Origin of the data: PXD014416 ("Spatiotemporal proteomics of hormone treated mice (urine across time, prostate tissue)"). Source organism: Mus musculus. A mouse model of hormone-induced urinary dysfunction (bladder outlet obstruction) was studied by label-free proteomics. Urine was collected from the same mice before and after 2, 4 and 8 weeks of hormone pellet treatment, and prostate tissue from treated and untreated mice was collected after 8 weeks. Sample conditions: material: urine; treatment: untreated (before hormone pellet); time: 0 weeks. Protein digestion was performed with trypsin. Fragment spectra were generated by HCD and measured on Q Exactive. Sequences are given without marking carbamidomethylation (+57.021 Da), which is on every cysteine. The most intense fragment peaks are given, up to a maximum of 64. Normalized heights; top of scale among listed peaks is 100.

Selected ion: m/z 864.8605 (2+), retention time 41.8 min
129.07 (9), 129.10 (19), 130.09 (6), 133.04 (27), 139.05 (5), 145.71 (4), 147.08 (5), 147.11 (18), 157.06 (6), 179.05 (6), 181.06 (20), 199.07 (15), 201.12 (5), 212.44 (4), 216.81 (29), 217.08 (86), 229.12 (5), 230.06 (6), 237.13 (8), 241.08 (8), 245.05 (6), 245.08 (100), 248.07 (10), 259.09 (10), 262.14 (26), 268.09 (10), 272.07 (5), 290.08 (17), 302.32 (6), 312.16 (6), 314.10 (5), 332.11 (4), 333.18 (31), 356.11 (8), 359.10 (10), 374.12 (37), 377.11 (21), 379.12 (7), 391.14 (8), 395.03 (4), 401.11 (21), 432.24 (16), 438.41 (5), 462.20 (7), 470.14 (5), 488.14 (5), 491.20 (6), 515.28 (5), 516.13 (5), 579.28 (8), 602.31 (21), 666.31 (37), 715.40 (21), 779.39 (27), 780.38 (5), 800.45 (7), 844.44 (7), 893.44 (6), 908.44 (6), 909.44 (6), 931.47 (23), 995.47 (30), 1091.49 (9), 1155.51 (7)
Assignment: TVDEECSELSM(+15.99)VADK [0.90]
PTMs: oxidation on M11; Molecular formula: C68H113N17O31S2; Calculated monoisotopic mass: 1727.7230 Da; Mass error: -9.6 ppm; Observed mass: 1727.706 Da; Residues whose order the peaks leave open: T1-V2, D3-E5
Annotation:
129.10	y(1)-H2O
130.09	y(1)-NH3
133.04	imm. C(cam)
147.11	y(1)
201.12	b(2)
262.14	y(2)
333.18	y(3)
356.11	int DEE-H2O
359.10	int ECS-H2O
374.12	int DEE
377.11	int ECS
432.24	y(4)
515.28	y(5)-CH4SO
579.28	y(5)
602.31	y(6)-CH4SO
666.31	y(6)
715.40	y(7)-CH4SO
779.39	y(7)
844.44	y(8)-CH4SO
908.44	y(8)
909.44	y(8)+i
931.47	y(9)-CH4SO
995.47	y(9)
1155.51	y(10)